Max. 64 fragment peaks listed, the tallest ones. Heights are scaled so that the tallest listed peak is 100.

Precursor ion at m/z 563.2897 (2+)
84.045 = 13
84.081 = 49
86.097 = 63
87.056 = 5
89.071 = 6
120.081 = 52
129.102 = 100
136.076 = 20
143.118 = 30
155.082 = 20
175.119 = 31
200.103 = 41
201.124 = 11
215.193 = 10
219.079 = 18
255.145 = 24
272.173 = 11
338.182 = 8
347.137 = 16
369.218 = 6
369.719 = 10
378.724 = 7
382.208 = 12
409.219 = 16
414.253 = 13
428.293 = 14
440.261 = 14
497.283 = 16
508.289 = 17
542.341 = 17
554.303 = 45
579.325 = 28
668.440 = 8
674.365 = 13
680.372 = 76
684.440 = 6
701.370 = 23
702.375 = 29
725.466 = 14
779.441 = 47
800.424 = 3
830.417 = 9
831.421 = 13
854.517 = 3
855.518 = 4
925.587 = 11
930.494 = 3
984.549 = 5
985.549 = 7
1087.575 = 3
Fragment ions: 680.37: y6 | 779.44: y7 | 200.10: b3 | 175.12: y1 | 579.33: y5 | 136.08: Y immonium | 508.29: y4 | 409.22: y3 | 347.14: b4 | 382.21: b5-CH4SO | 338.18: y2
Putative peptide: GAAM[Oxidation]VTAVAYR
Certainty: 0.99
Runners-up: none close
PTMs: oxidation on M4
Mass error: +0.0 ppm
Backbone bonds with an ion: 8 of 10
Observed mass: 1124.565 Da
Order not fixed by the main ion series: G1-A3
Likely also present: LIRDKEVEFGGPAPR [z=3] - 272.17: y2 | 440.26: y4 | 497.28: y5 | 554.30: y6 | 701.37: y7 | 830.42: y8

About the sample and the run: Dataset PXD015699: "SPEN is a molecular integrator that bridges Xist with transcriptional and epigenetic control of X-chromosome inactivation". The analysed material came from Mus musculus. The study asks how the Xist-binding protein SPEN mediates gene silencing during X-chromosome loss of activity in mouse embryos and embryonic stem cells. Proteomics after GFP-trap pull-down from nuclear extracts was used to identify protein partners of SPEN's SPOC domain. Conditions of this sample: material: nuclear extract; extract: GFP-trap immunoprecipitate. Enzymatic digestion was performed using trypsin. MS2 spectra: HCD, acquired on Q Exactive HF-X.